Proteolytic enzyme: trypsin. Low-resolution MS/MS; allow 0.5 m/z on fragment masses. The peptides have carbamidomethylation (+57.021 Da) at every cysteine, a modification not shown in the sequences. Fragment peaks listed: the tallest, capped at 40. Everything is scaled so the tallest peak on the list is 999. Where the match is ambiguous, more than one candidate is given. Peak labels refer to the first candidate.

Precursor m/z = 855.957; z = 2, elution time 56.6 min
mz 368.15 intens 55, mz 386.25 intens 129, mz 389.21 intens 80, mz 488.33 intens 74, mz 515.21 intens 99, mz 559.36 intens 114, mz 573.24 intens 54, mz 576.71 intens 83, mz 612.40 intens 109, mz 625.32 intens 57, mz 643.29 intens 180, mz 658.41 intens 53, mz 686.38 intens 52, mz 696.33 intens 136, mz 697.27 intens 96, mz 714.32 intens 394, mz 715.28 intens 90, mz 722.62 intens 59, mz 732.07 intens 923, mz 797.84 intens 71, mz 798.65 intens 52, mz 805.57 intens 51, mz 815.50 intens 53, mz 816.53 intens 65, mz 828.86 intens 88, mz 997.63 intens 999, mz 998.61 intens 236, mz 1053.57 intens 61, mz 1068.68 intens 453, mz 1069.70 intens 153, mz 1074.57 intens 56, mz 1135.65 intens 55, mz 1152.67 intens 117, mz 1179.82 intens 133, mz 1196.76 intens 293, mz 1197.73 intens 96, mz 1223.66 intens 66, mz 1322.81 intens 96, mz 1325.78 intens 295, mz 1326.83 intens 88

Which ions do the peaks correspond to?
y3: 389.21
y4: 488.33
y5: 559.36
y6: 658.41
y9: 997.63
y10: 1068.68
y11: 1196.76
y12: 1325.78
y13²⁺: 732.07
y14²⁺: 805.57
b3: 386.25
b4: 515.21
b5: 643.29
b6: 714.32
b9: 1053.57
b10: 1152.67
b11: 1223.66
b11²⁺: 612.40
b12: 1322.81
b3-H2O: 368.15
b5-H2O: 625.32
b6-H2O: 696.33
b10-NH3: 1135.65
a6: 686.38
b6+i: 715.28
y9+i: 998.61
y10+i: 1069.70
y11+i: 1197.73
y12+i: 1326.83

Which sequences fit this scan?
  TFHEQAPELVAVLEK (very strong, 99%)